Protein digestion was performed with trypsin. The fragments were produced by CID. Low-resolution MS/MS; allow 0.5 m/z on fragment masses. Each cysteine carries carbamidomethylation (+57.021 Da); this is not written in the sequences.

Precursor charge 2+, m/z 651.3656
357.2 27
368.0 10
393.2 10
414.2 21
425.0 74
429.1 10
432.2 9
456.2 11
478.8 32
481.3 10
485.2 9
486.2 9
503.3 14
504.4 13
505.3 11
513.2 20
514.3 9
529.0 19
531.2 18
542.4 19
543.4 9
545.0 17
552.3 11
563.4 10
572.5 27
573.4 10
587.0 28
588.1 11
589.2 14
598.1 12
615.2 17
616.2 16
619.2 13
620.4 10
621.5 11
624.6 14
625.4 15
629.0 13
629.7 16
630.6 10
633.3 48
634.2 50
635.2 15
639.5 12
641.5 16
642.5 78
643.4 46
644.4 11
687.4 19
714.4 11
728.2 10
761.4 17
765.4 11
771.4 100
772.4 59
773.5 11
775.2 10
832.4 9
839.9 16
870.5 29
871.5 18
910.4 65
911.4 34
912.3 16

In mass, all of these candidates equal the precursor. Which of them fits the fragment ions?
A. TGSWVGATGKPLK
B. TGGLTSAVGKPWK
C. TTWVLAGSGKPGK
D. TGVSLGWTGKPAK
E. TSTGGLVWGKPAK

Best fit: A

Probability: 99%
Labelled peaks:
  357.2 y3
  414.2 b4-H2O
  432.2 b4
  485.2 y4
  503.3 a5
  513.2 b5-H2O
  514.3 b5-H2O iso1
  531.2 b5
  542.4 y5
  543.4 y5 iso1
  625.4 y6-H2O
  642.5 precursor-H2O²⁺
  643.4 y6
  644.4 y6 iso1
  714.4 y7
  771.4 y8
  772.4 y8 iso1
  870.5 y9
  871.5 y9 iso1